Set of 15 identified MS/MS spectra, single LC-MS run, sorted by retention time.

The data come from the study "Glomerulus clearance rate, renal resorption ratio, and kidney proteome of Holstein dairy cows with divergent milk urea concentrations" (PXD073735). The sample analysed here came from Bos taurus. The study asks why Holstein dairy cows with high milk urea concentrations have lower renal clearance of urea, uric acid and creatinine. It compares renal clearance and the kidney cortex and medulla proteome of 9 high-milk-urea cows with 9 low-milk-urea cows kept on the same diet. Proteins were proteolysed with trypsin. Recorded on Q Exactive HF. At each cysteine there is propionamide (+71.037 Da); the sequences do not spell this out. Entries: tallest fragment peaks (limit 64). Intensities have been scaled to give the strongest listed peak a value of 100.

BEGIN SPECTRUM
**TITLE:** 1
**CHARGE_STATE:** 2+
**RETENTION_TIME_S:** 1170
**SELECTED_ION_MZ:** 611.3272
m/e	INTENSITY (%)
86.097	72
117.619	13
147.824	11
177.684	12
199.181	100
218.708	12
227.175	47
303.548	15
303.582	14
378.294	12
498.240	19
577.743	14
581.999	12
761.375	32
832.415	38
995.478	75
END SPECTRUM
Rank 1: IIYAAADNKDK, 90%
Chemical formula: C54H88N14O18; Bond coverage: 3 of 10; Stretches of unproven order: Y3-A4, A5-N8, K9-K11
Peak labels: 761.375 is y7+, 995.478 is y9+ +YA, 498.240 is y9++, 227.175 is b2+ +II, 832.415 is b8+, 199.181 is a2+, 86.097 is immonium L/I

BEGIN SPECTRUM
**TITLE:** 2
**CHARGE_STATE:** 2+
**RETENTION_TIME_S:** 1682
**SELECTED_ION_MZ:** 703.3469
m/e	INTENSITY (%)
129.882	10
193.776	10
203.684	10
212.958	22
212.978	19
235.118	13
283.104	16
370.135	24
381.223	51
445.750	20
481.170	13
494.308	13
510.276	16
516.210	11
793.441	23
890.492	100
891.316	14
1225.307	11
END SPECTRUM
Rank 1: ESGNQPPAMLPHK, 90%
Chemical formula: C60H96N18O19S; Bond coverage: 4 of 12; Stretches of unproven order: E1-Q5, P7-M9, P11-K13
Peak labels: 381.223 is y3+ +PHK, 494.308 is y4+ +L, 793.441 is y7+ +PAM, 890.492 is y8+ +P, 445.750 is y8++, 516.210 is b5+, 370.135 is b4-H2O+, 235.118 is int PH, 510.276 is int PPAML

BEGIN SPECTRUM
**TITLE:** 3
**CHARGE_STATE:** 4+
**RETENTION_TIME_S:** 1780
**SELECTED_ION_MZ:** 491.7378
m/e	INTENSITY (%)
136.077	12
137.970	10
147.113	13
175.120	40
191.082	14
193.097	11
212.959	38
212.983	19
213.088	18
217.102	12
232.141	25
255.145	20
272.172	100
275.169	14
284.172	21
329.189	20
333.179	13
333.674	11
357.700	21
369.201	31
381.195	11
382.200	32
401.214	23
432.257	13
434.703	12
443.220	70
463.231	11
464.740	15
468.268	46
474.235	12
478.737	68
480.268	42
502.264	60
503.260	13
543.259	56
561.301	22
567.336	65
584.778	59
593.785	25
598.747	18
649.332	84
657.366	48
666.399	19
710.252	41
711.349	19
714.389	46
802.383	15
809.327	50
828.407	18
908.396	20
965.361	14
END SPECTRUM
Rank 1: RVSHQGYGAETEFTEPR, 99%
Chemical formula: C84H126N26O29; Bond coverage: 12 of 16; Stretches of unproven order: R1-H4, Q5-G6
Peak labels: 175.120 is y1+ +R, 272.172 is y2+ +P, 401.214 is y3+ +E, 502.264 is y4+ +T, 649.332 is y5+ +F, 480.268 is b4+, 333.179 is b6++ +QG, 828.407 is b7+ +Y, 443.220 is b8++ +G, 478.737 is b9++ +A, 543.259 is b10++ +E, 593.785 is b11++ +T, 255.145 is y2-NH3+, 434.703 is b8-NH3++, 584.778 is b11-H2O++, 136.077 is immonium Y

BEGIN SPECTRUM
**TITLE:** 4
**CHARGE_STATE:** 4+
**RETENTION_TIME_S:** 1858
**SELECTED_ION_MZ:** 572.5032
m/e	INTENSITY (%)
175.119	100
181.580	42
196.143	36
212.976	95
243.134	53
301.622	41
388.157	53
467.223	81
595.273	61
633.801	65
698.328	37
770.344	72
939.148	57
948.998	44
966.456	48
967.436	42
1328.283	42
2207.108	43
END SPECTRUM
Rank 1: SYHMTQSGEDGKEEIQYER, 90%
Chemical formula: C95H143N27O37S; Bond coverage: 8 of 18; Stretches of unproven order: S1-H3, M4-Q6, S7-G8, D10-K12, E13-I15, Y17-E18
Peak labels: 175.119 is y1+ +R, 467.223 is y3+ +YE, 595.273 is y4+ +Q, 966.456 is y7+ +EEI, 633.801 is y10++ +DGK, 698.328 is y11++ +E, 770.344 is y13++ +SG, 388.157 is b3+ +SYH, 301.622 is b5-H2O++, 243.134 is int EI

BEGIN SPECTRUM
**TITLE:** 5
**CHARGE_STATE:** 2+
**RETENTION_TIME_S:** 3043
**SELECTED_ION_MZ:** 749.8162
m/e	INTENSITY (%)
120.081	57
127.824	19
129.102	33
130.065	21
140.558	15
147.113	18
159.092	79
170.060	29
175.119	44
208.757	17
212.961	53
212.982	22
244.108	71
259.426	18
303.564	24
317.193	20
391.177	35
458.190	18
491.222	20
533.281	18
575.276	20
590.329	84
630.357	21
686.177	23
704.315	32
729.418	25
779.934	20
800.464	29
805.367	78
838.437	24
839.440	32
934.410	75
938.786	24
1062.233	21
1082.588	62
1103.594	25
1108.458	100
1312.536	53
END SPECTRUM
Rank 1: WGFCETEEEAAR, 99%
Chemical formula: C64H91N17O23S; Bond coverage: 9 of 11; Stretches of unproven order: none
Peak labels: 175.119 is y1+ +R, 317.193 is y3+ +AA, 575.276 is y5+ +EE, 704.315 is y6+ +E, 805.367 is y7+ +T, 934.410 is y8+ +E, 1108.458 is y9+ +C, 1312.536 is y11+ +GF, 244.108 is b2+ +WG, 391.177 is b3+ +F, 120.081 is immonium F, 159.092 is immonium W

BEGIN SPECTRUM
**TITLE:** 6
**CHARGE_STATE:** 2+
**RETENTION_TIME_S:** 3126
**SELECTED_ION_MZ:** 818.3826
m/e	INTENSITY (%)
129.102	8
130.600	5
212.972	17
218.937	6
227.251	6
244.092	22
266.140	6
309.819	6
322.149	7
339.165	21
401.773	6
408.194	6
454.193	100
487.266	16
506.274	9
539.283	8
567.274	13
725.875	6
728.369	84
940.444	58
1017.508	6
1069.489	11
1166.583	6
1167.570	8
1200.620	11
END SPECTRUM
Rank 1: [-17.0265]-QVQDLEPDPGSPGSAR, 90%
Chemical formula: C68H106N20O27; Bond coverage: 6 of 15; Stretches of unproven order: Q1-Q3, P7-D8, P9-S11, P12-R16
Peak labels: 487.266 is y5+, 728.369 is y8+ +PGS, 940.444 is y10+ +PD, 1069.489 is y11+ +E, 339.165 is b3+ +[-17.0265]-QVQ, 454.193 is b4+ +D, 567.274 is b5+ +L, 539.283 is a5+, 244.092 is int QD

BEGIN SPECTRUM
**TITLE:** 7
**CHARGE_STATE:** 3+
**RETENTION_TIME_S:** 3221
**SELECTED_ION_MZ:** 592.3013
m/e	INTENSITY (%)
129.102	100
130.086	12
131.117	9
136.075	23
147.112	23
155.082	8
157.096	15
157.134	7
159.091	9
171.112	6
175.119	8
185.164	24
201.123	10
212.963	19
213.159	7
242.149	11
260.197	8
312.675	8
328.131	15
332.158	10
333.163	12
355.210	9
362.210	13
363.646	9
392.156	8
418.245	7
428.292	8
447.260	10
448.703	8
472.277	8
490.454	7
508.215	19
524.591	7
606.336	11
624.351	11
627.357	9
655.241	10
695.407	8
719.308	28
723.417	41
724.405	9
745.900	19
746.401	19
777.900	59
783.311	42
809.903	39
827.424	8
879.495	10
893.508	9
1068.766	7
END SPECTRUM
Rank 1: GVPTRPATVLGAM[+15.9949]EM[+15.9949]GR, 90%
Chemical formula: C73H127N23O24S2; Bond coverage: 7 of 16; Stretches of unproven order: G1-V2, P3-V9, E14-G16
Peak labels: 175.119 is y1+ +R, 508.215 is y4+ +EM[+15.9949]G, 655.241 is y5+ +M[+15.9949], 328.131 is y5++, 363.646 is y6++ +A, 783.311 is y7+ +G, 392.156 is y7++, 448.703 is y8++ +L, 809.903 is y15++, 157.096 is b2+ +GV, 879.495 is b9+, 719.308 is y7-CH4SO+, 777.900 is y15-CH4SO++, 129.102 is a2+, 242.149 is int LGA, 355.210 is int PTR

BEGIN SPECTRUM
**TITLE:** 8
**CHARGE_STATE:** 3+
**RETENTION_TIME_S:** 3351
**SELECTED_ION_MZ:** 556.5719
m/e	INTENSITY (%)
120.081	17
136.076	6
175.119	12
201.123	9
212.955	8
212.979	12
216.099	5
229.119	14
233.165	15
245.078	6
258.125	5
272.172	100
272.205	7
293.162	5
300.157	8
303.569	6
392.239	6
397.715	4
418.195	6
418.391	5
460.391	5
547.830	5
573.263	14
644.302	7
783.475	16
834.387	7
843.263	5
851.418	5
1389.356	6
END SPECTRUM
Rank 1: VEAWYMDEAADDPR, 90%
Chemical formula: C72H102N18O26S; Bond coverage: 6 of 13; Stretches of unproven order: V1-E2, W4-E8, A10-D12
Peak labels: 175.119 is y1+ +R, 272.172 is y2+ +P, 573.263 is y5+ +ADD, 644.302 is y6+ +A, 229.119 is b2+ +VE, 300.157 is b3+ +A, 201.123 is a2+, 245.078 is int DE, 258.125 is int AW, 136.076 is immonium Y

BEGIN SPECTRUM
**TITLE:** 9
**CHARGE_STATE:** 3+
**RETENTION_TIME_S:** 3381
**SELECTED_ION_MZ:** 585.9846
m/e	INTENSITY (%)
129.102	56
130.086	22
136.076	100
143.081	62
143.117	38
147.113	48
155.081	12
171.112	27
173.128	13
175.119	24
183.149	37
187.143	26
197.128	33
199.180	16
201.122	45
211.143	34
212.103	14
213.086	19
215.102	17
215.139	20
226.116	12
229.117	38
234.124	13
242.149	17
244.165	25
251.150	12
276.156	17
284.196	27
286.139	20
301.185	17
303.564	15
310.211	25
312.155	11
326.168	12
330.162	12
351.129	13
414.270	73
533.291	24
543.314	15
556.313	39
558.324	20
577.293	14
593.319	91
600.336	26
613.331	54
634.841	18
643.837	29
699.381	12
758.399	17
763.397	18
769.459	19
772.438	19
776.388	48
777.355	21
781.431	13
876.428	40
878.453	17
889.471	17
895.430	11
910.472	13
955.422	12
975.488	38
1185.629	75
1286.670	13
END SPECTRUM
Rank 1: AAVDLTPIVVEDKEEK, 99%
Chemical formula: C77H130N18O28; Bond coverage: 10 of 15; Stretches of unproven order: D4-L5, P7-I8, E11-D12, K13-E14
Peak labels: 147.113 is y1+ +K, 276.156 is y2+ +E, 533.291 is y4+ +KE, 777.355 is y6+ +ED, 876.428 is y7+ +V, 975.488 is y8+ +V, 1185.629 is y10+ +PI, 593.319 is y10++, 1286.670 is y11+ +T, 643.837 is y11++, 143.081 is b2+ +AA, 242.149 is b3+ +V, 781.431 is b8+, 129.102 is y1-H2O+, 130.086 is y1-NH3+, 634.841 is y11-H2O++, 286.139 is int AVD, 310.211 is int PIV, 312.155 is int DLT-H2O, 330.162 is int DLT

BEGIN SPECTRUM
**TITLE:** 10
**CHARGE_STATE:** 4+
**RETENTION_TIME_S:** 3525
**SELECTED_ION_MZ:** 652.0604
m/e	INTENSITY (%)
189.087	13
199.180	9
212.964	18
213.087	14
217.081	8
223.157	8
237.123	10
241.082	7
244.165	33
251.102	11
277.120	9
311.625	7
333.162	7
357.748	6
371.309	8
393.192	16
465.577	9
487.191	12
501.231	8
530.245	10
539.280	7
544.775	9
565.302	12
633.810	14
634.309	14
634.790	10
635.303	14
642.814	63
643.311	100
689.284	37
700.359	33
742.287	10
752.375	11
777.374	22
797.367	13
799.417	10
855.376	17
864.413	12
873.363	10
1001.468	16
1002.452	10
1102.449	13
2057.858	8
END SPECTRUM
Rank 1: TTAHYDPSTQEFIIHSPDFEAAK, 90%
Chemical formula: C117H169N29O39; Bond coverage: 7 of 22; Stretches of unproven order: T1-D6, P7-S8, T9-Q10, E11-I14, P17-D18, F19-K23
Peak labels: 565.302 is y5+, 777.374 is y7+ +PD, 864.413 is y8+ +S, 1001.468 is y9+ +H, 501.231 is y9++, 752.375 is y13++, 689.284 is b6+, 873.363 is b8+ +PS, 393.192 is b4-H2O+, 855.376 is b8-H2O+, 487.191 is int AHYD

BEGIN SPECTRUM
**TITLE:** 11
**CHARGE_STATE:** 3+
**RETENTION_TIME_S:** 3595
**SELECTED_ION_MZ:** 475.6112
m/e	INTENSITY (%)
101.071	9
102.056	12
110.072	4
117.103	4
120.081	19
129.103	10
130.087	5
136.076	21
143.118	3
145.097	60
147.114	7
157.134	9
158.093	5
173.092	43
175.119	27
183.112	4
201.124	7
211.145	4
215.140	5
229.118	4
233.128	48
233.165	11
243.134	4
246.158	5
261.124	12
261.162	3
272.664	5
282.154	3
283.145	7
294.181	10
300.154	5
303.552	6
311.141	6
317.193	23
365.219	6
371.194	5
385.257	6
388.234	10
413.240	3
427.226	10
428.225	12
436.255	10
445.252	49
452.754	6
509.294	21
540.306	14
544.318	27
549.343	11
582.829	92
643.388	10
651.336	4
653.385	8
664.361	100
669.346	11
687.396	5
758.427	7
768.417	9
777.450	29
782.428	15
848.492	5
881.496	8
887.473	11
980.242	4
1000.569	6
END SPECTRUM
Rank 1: IPVTELEVVQAAR, 90%
Chemical formula: C63H109N17O20; Bond coverage: 9 of 12; Stretches of unproven order: I1-P2, V3-E5
Peak labels: 175.119 is y1+ +R, 246.158 is y2+ +A, 317.193 is y3+ +A, 445.252 is y4+ +Q, 544.318 is y5+ +V, 272.664 is y5++, 643.388 is y6+ +V, 211.145 is b2+ +IP, 540.306 is b5+ +VTE, 653.385 is b6+ +L, 782.428 is b7+ +E, 881.496 is b8+ +V, 158.093 is y1-NH3+, 428.225 is y4-NH3+, 669.346 is int PVTELE, 101.071 is immonium Q, 102.056 is immonium E

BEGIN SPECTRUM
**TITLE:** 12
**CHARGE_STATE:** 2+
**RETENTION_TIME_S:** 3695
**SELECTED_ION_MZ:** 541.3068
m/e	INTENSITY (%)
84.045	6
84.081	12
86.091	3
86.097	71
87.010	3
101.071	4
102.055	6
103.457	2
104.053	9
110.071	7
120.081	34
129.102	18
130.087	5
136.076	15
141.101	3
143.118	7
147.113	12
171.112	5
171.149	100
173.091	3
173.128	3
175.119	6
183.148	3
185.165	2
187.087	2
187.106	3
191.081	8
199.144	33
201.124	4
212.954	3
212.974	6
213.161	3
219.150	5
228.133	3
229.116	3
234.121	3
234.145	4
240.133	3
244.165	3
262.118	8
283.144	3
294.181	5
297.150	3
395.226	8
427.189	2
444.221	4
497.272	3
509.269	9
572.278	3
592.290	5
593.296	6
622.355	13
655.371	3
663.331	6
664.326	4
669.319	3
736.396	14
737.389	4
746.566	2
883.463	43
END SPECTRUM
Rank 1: VVFNLNTFK, 99%
Chemical formula: C52H80N12O13; Bond coverage: 7 of 8; Stretches of unproven order: none
Peak labels: 147.113 is y1+ +K, 294.181 is y2+ +F, 395.226 is y3+ +T, 509.269 is y4+ +N, 622.355 is y5+ +L, 736.396 is y6+ +N, 883.463 is y7+ +F, 199.144 is b2+ +VV, 129.102 is y1-H2O+, 130.087 is y1-NH3+, 171.149 is a2+, 228.133 is int NL, 234.121 is int FN-CO, 262.118 is int FN, 84.081 is immonium K-NH3, 86.097 is immonium L/I, 120.081 is immonium F

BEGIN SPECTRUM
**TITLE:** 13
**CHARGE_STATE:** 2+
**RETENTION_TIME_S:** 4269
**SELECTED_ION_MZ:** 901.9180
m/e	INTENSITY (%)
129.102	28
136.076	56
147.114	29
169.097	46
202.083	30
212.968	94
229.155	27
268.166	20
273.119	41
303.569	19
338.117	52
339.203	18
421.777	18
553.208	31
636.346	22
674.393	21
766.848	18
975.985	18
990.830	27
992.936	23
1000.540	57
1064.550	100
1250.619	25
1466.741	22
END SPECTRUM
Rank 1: YCNTWPM[+15.9949]AISMLASK, 85%; or YCNTWPMAISM[+15.9949]LASK, 5%
Localization is not certain.
Chemical formula: C79H123N19O23S3; Bond coverage: 5 of 14; Stretches of unproven order: Y1-C2, N3-T4, P6-I9, S10-S14
Peak labels (top candidate): 147.114 is y1+ +K, 636.346 is y6+, 1064.550 is y10+, 1250.619 is y11+ +W, 338.117 is b2+ +YC, 553.208 is b4+ +NT, 129.102 is y1-H2O+, 136.076 is immonium Y

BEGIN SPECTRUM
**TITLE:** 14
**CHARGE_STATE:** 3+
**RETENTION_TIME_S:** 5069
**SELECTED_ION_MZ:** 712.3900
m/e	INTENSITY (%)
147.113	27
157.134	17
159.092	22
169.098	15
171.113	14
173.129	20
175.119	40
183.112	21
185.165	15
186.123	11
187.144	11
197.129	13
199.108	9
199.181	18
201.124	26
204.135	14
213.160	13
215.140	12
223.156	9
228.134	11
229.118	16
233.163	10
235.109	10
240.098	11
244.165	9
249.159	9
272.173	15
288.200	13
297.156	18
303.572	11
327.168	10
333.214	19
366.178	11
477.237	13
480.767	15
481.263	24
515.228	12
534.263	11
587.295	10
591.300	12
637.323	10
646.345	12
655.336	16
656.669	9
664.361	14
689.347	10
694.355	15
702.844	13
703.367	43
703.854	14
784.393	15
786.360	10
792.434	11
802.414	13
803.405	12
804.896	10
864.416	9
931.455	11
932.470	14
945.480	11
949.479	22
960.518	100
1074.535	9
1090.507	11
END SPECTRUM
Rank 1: QALVQDFFLLPAQSMISVK, 90%
Chemical formula: C99H159N23O27S; Bond coverage: 8 of 18; Stretches of unproven order: Q1-D6, P11-A12, S14-I16, S17-V18
Peak labels: 147.113 is y1+ +K, 333.214 is y3+ +SV, 664.361 is y6+ +SMI, 792.434 is y7+ +Q, 960.518 is y9+ +PA, 480.767 is y9++, 655.336 is b6+, 802.414 is b7+ +F, 949.479 is b8+ +F, 215.140 is y4-NH3++, 637.323 is b6-H2O+, 784.393 is b7-H2O+, 931.455 is b8-H2O+, 297.156 is int PAQ, 515.228 is int PAQSM

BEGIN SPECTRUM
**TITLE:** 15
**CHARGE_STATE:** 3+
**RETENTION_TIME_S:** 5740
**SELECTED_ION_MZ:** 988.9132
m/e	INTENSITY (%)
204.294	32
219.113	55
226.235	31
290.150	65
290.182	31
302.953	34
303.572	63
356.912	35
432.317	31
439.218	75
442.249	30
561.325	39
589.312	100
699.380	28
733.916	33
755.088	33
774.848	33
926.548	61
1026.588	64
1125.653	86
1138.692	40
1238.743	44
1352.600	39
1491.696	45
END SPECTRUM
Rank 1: FAALWPFLGIVAEVLVLVTIIFIYEK, 90%
Chemical formula: C151H230N28O33; Bond coverage: 8 of 25; Stretches of unproven order: F1-A2, L4-W5, P6-V16, T19-I21, F22-I23, Y24-K26
Peak labels: 439.218 is y3+ +YEK, 699.380 is y5+ +FI, 1026.588 is y8+ +TII, 1125.653 is y9+ +V, 1238.743 is y10+ +L, 219.113 is b2+ +FA, 290.150 is b3+ +A, 589.312 is b5+ +LW